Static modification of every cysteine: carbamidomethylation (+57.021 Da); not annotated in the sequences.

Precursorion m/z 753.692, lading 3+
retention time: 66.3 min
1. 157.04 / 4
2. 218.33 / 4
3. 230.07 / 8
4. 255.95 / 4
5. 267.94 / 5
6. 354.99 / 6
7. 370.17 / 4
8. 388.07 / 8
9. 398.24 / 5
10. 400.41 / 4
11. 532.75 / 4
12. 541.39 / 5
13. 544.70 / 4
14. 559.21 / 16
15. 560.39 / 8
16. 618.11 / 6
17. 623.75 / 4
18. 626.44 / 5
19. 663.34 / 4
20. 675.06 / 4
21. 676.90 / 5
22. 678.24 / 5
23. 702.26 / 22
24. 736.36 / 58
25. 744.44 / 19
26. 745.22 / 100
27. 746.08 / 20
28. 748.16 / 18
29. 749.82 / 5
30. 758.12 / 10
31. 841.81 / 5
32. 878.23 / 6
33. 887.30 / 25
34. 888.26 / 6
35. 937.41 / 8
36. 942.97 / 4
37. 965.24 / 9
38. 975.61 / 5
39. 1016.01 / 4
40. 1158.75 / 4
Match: NDTGVEEGGEIAIHYDPMIAK 90%
Modified residues: none
Molecular formula: C97H151N25O35S
Theoretical neutral mass: 2258.0525 Da
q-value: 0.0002
Order not fixed by the main ion series: N1-D2, T3-G4, G8-D16, P17-K21
Fragment annotation: b2 = 230.07; b4-H2O = 370.17; b4 = 388.07; y5 = 559.21; y5 13C = 560.39; b7 = 745.22; b7 13C = 746.08; y14 2+ = 758.12; b16-H2O 2+ = 841.81; y16 2+ = 887.30; y18 2+ or b18 2+ = 965.24

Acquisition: Sample: Methylorubrum extorquens PA1. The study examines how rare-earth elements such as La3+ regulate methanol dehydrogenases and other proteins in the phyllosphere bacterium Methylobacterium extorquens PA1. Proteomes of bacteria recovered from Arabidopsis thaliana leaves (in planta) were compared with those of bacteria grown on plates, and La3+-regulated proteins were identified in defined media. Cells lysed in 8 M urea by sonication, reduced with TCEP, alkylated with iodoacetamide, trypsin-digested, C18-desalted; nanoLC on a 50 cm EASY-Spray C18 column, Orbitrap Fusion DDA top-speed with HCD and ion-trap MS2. Sample conditions: strain: PA1; material: bacterial cells; setting: in planta (Arabidopsis thaliana phyllosphere). The protease used was trypsin. Fragmentation: HCD; instrument: Orbitrap Fusion. Fragment tolerance: 0.5 m/z.